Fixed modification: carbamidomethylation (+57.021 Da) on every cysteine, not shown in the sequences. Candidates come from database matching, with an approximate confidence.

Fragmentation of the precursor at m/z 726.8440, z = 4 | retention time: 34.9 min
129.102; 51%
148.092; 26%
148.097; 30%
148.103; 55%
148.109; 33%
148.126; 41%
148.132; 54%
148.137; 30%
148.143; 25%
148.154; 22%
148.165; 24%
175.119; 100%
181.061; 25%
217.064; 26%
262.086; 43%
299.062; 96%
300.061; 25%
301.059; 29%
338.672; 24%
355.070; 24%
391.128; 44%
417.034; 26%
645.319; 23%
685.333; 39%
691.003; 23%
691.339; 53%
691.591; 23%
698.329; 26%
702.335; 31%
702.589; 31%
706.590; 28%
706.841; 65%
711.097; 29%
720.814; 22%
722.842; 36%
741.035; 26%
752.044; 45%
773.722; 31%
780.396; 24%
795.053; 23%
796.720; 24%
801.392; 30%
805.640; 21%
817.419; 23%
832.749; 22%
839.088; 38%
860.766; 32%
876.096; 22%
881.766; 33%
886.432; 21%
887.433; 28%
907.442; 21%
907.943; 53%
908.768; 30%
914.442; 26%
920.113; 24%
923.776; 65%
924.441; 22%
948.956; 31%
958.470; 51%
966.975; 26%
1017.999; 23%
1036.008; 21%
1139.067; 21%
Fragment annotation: 175.119: y1 +R, 338.672: y5(2+), 780.396: y12(2+), 966.975: y16(2+), 752.044: y19(3+) +ALH, 881.766: y22(3+) +ELM[Oxidation], 262.086: b2 +M[Oxidation]N, 391.128: b3 +E, 907.442: y15-H2O(2+), 907.943: y15-NH3(2+)
Suggested sequence: M[Oxidation]NELM[Oxidation]ALHTGQSLEQIERDTERDR
Match probability: 90%
Modified residues: oxidation on M1 and oxidation on M5
Chemical formula: C116H194N38O45S2
Theoretical neutral mass: 2903.3502 Da
Mass error: -1.1 ppm
Backbone bonds with an ion: 7 of 23
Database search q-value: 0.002
Protein match: ATP-dependent Clp protease proteolytic subunit (clpP, P0A6G9)
Residues: 163-186
Protein's organism: Escherichia coli
Measured neutral mass: 2903.347 Da
Order not shown by the fragments: M1-N2, L4-M5, A6-H8, T9-S12, L13-D19, T20-D23

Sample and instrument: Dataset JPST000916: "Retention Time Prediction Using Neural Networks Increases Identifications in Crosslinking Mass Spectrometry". Species of origin: Escherichia coli. Sample details: material: Fanconi anaemia monoubiquitin ligase complex; extract: SCX fractionation; fraction: SCX 25 to 28. The peptides result from digestion with trypsin. Note that the instrument was Q Exactive.